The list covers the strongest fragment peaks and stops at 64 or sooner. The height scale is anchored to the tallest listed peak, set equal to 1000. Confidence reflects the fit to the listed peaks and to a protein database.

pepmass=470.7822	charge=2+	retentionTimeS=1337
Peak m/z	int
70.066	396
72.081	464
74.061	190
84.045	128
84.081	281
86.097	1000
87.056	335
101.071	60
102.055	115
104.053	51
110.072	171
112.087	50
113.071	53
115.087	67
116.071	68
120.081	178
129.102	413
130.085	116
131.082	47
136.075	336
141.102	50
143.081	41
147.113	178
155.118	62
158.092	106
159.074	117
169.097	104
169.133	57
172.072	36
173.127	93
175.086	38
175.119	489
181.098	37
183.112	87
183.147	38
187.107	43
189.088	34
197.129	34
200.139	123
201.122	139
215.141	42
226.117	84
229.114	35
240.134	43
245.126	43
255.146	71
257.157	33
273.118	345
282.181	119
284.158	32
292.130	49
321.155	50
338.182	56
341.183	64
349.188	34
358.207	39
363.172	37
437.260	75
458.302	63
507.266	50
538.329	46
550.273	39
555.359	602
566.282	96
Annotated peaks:
y1 +R	175.119
y4 +ALV	458.302
y5 +P	555.359
b2 +TG	159.074
b3 +N	273.118
y1-NH3	158.092
y2-NH3	257.157
y5-NH3	538.329
a1	74.061
a2	131.082
a3	245.126
int(PA-CO)	141.102
int(PA)	169.097
int(GN)	172.072
int(IPA)	282.181
P immonium	70.066
V immonium	72.081
L/I immonium	86.097
N immonium	87.056
R-NH3 immonium	112.087
Proposed peptide: TGNIPALVR (prob. 0.98)
Formula: C41H73N13O12 | Calculated mass: 939.5502 Da | Precursor error: -0.3 ppm | Explained intensity: 54% | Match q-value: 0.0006 | Protein match: Exportin-2 (Cse1l, Q9ERK4) | Position in protein: 698-706 | Species: Mus musculus

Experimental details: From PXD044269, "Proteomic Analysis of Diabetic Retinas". The sample under study is from Mus musculus. Conditions of this sample: strain: C57BL/6J; material: retina; extract: global proteome (no glycan enrichment). The proteins had been digested by trypsin. Instrument: LTQ Orbitrap Velos; fragmentation: HCD.